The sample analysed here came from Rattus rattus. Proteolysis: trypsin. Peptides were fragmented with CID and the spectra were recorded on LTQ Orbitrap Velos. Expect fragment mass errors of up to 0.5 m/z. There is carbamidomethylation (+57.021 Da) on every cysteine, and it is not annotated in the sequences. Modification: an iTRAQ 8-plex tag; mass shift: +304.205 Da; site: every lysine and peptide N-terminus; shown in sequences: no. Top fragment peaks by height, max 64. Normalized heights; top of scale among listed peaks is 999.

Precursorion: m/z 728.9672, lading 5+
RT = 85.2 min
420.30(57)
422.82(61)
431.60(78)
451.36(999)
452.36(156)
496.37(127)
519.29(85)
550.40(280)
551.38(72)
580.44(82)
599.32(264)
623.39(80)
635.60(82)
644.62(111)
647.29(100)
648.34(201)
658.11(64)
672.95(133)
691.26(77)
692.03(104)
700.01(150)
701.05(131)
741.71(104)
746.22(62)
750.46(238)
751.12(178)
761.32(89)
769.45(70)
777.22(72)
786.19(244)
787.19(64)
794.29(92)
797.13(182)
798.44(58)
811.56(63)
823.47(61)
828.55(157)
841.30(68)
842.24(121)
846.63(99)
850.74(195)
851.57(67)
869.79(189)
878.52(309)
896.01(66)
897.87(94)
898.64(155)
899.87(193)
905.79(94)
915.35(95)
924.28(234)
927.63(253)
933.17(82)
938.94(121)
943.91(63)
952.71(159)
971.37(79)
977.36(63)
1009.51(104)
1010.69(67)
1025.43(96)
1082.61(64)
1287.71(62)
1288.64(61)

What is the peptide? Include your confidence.
- DVQNTFYDIVAEFGPM(+15.99)EHTQAVDYVK (prob. 0.98)

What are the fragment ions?
420.30 = b1; 451.36 = y1; 452.36 = y1+i; 519.29 = b2; 550.40 = y2; 551.38 = y2+i; 599.32 = y13^3; 647.29 = b3; 648.34 = y14^3; 691.26 = y15^3; 761.32 = b4; 811.56 = y4-NH3; 828.55 = y4; 869.79 = y12^2; 878.52 = y20^3; 897.87 = y13^2; 924.28 = b13^2; 927.63 = y5; 952.71 = b14^2; 1009.51 = b6; 1010.69 = b6+i; 1287.71 = b8; 1288.64 = b8+i

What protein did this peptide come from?
NADPH--cytochrome P450 reductase (Por, P00388, Rattus norvegicus), residues 639 to 664.

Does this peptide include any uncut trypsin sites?
Missed sites: 0.

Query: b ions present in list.
b1, b2, b3, b4, b6, b8, b13 and b14.